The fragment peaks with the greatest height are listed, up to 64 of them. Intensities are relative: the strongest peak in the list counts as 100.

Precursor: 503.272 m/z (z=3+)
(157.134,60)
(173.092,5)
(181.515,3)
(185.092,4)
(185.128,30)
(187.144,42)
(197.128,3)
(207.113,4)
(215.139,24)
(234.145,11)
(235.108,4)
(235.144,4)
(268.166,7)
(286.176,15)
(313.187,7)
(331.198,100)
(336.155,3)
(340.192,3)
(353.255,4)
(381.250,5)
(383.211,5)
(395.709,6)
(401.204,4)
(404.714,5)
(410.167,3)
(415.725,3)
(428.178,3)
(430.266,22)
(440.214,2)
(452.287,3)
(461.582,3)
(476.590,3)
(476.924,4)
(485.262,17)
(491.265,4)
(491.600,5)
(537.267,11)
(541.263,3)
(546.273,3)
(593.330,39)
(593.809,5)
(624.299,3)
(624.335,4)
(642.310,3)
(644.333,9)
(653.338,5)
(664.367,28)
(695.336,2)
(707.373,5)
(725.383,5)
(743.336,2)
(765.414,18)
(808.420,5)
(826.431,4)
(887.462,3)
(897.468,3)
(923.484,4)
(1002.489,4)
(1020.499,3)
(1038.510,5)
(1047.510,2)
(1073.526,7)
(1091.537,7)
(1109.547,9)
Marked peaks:
y2 +SK	234.145
y3 +P	331.198
y4 +V	430.266
y5 +Y	593.330
y6 +A	664.367
y7 +T	765.414
y7^2	383.211
y9 +GT	923.484
y10 +D	1038.510
y11 +A	1109.547
b2 +AL	185.128
b3 +T	286.176
y3-H2O	313.187
y10-H2O	1020.499
y11-H2O	1091.537
y11-H2O^2	546.273
y13-H2O^2	653.338
b3-H2O	268.166
b4-H2O	381.250
b5-H2O	452.287
b7-H2O	624.335
b8-H2O	725.383
b9-H2O	826.431
b10-H2O	897.468
a2	157.134
int(TA)	173.092
int(PS)	185.092
int(LT-CO)	187.144
int(VP)	197.128
int(AY-CO)	207.113
int(LT)	215.139
int(AY)	235.108
int(TAY)	336.155
int(TLAD)	401.204
Potential peptides: {"ALTLADGTTAYVPSK": 0.99}
Molecular formula: C67H110N16O23 | Monoisotopic mass: 1506.7930 Da | Backbone bonds with an ion: 11 of 14 | Order not fixed by the main ion series: A1-L2, G7-T8, S14-K15

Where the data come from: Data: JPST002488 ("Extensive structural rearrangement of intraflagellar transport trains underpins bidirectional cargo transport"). The origin of the sample is Chlamydomonas reinhardtii. Peptides were produced with trypsin as the protease. Analysis was carried out on Orbitrap Eclipse.